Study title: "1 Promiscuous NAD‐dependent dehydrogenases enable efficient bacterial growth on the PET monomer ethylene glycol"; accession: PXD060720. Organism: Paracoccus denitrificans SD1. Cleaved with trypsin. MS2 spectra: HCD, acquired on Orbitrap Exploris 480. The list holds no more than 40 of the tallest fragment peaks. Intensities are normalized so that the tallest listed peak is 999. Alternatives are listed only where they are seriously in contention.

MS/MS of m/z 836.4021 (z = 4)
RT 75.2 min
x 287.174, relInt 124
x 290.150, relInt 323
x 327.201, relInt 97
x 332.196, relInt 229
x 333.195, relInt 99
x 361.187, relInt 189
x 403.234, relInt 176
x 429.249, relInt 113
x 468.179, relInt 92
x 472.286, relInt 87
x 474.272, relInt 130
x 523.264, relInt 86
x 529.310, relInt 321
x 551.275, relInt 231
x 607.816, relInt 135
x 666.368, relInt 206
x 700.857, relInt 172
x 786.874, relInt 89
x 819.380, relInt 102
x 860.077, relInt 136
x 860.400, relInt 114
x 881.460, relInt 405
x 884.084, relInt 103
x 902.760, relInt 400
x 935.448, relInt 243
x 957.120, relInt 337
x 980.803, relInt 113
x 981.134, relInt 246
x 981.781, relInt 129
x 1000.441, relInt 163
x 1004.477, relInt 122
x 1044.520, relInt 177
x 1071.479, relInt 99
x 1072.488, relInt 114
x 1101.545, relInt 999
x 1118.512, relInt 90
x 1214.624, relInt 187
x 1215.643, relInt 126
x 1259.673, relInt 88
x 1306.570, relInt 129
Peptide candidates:
1. LAFAAYGAADRPPGDPAEGDWIGYGSAHGPLSR (confidence 0.99)
Formula: C150H216N42O46 | Calculated monoisotopic mass: 3341.5854 Da | Bond coverage: 16 of 32 | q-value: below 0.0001 | Source protein: Transcriptional regulator, LysR family (Pden_3293, A1B777) | Position in protein: 165-197 | Species: Paracoccus denitrificans | Neutral mass: 3341.579 Da | Residues the ladder does not order: L1-F3, G7-A8, A9-R11, P12-D15, P16-E18, G19-D20, G25-A27, P30-R33
Explained peaks:
- y4, 472.286
- y5, 529.310
- y6, 666.368
- y9, 881.460
- y10, 1044.520
- y11, 1101.545
- y11^2, 551.275
- y12, 1214.624
- y12^2, 607.816
- y13^2, 700.857
- y15^2, 786.874
- y18^2, 935.448
- y22^2, 1118.512
- y25^3, 860.077
- y27^3, 902.760
- y28^3, 957.120
- y29^3, 980.803
- y30^3, 1004.477
- b3, 332.196
- b4, 403.234
- b5, 474.272
- AFA internal, 290.150
- AFAA internal, 361.187
- y29^3 13C, 981.134